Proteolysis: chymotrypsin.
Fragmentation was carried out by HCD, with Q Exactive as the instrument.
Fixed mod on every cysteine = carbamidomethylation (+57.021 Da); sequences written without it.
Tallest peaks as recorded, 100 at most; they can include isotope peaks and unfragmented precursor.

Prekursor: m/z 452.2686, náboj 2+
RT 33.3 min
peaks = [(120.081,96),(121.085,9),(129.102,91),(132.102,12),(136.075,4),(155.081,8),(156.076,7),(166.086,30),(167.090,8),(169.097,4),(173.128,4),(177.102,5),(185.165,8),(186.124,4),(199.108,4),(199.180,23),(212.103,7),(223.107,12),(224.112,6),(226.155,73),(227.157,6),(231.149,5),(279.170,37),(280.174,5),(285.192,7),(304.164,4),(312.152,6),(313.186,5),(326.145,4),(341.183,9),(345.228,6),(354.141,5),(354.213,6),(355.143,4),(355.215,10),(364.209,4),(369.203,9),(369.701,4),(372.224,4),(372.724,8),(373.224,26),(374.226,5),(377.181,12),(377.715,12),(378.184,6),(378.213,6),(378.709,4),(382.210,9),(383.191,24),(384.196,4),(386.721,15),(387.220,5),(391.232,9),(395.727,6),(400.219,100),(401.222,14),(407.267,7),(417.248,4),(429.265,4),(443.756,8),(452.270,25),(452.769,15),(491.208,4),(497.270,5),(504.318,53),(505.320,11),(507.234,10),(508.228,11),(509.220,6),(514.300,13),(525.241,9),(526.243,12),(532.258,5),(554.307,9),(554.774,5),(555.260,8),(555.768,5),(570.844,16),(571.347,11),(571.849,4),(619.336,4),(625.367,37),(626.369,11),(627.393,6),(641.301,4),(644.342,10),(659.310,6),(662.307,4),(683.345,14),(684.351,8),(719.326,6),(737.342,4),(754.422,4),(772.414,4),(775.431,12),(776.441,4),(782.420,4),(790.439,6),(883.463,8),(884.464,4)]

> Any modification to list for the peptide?
No modifications to list.

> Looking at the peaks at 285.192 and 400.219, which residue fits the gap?
Subtraction gives 115.027, which matches the residue mass of aspartate (D) (115.027).

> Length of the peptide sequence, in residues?
It contains 8 residues.

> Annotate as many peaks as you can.
132.102 -> y1, 279.170 -> y2, 407.267 -> y3, 504.318 -> y4, 775.431 -> y7, 186.124 -> b2, 285.192 -> b3, 400.219 -> b4, 497.270 -> b5, 625.367 -> b6, 313.186 -> b6^2, 386.721 -> b7^2, 169.097 -> b2-17, 382.210 -> b4-18, 383.191 -> b4-17, 754.422 -> b7-18, 377.715 -> b7-18^2, 372.224 -> a4, 443.756 -> p-17^2, 452.270 -> p^2, 226.155 -> internal-PK, 341.183 -> internal-DPK, 373.224 -> internal-PKF, 120.081 -> imm F, 121.085 -> imm F 13C, 227.157 -> internal-PK 13C, 280.174 -> y2 13C, 374.226 -> internal-PKF 13C, 384.196 -> b4-17 13C, 387.220 -> b7^2 13C, 401.222 -> b4 13C, 452.769 -> p^2 13C, 505.320 -> y4 13C, 626.369 -> b6 13C, 776.441 -> y7 13C

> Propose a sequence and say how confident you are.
{"KGVDPKFL": "confident, 99%"}

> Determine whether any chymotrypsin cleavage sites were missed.
The enzyme failed to cut after F7, giving a count of 1.

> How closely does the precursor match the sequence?
Since the calculated m/z is 452.2686, the error works out to +0.1 ppm.

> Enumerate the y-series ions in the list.
y1, y2, y3, y4 and y7.